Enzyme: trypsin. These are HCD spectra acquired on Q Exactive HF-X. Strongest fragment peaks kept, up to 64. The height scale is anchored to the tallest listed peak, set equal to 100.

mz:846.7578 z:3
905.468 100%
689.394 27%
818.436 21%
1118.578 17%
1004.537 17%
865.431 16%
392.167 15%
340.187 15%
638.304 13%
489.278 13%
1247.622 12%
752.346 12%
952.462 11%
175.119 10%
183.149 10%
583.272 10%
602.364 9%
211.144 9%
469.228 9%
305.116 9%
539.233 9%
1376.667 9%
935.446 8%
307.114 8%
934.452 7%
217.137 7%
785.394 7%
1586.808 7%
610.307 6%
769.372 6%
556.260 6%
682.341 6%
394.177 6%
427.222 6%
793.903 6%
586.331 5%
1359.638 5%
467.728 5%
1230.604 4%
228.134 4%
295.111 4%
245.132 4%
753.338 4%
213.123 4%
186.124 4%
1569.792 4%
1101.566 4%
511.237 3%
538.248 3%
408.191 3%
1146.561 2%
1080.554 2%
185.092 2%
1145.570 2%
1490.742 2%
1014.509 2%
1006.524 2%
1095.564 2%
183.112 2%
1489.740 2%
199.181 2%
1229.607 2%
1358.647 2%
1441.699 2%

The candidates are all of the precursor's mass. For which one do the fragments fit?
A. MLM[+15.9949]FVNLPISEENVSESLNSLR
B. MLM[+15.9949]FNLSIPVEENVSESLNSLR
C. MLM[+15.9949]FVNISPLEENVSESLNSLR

Answer: C (MLM[+15.9949]FVNISPLEENVSESLNSLR). Match counts for b and y ions: 16 for A, 13 for B and 20 for C.

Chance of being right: 95%
Annotation:
905.47	y8
689.39	y6
818.44	y7
1118.58	y10
1004.54	y9
865.43	b7
392.17	b3
340.19	int PLE
638.30	b5
489.28	y4
1247.62	y11
752.35	b6
952.46	b8
175.12	y1
183.15	int PL-CO
583.27	int PLEEN
602.36	y5
211.14	int PL
469.23	int PLEE
539.23	b4
1376.67	y12
934.45	b8-H2O
217.14	a2
785.39	y14-NH3^2
1586.81	y14
610.31	a5
682.34	int PLEENV
394.18	int M[+15.9949]FV
793.90	y14^2
1359.64	y12-NH3
1230.60	y11-NH3
228.13	int NI
295.11	int M[+15.9949]F
245.13	b2
1569.79	b14-CH4SO
511.24	a4
185.09	int SP
1145.57	b10-NH3
1490.74	y13 M+1
1489.74	y13
1229.61	y11-H2O
1358.65	y12-H2O